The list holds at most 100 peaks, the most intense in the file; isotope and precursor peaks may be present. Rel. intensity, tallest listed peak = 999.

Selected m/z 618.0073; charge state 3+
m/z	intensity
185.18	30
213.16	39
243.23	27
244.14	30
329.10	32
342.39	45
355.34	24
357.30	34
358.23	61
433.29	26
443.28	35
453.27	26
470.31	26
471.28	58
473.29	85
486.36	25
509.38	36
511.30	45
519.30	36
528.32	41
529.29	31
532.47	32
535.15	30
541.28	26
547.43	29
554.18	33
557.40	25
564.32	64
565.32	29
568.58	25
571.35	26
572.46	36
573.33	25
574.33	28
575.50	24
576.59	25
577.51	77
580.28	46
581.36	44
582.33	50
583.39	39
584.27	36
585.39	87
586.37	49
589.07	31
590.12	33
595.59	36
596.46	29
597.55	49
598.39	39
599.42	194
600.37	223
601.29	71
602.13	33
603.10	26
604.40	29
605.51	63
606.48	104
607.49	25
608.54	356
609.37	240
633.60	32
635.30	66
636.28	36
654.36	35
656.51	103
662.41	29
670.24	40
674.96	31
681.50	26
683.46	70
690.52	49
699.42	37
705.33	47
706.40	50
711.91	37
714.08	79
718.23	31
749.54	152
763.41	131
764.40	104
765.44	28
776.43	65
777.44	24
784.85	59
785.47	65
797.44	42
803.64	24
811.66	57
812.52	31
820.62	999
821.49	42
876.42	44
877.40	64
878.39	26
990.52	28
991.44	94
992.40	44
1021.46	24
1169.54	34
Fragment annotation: y4 473.29, y6 683.46, y7 797.44, y12^2 656.51, y14^2 749.54, y16^2 820.62, b2 213.16, b4 355.34, b6 541.28, b8 699.42, b12 1169.54, b12^2 585.39, a2 185.18
Putative peptide: LVAAADGTPMKNPIGQIR
Probability: 0.99
Mods: none
Chemical formula: C80H138N24O24S
Calculated mass: 1851.0037 Da
Bonds covered: 7 of 17
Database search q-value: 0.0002
Species: Magallana gigas
Precursor neutral mass: 1851.000 Da
Order taken from the database: L1-V2, A5-D6, G7-T8, P9-K11, P13-I14, G15-R18

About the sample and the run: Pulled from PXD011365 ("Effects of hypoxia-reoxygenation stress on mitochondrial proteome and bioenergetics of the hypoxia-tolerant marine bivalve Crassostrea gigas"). Sample origin: Magallana gigas. Sample conditions: material: gill mitochondria; extract: phosphoprotein-enriched mitochondrial proteins. Cleaved with trypsin. Method used for fragmentation: CID. Fragment tolerance: 0.5 m/z.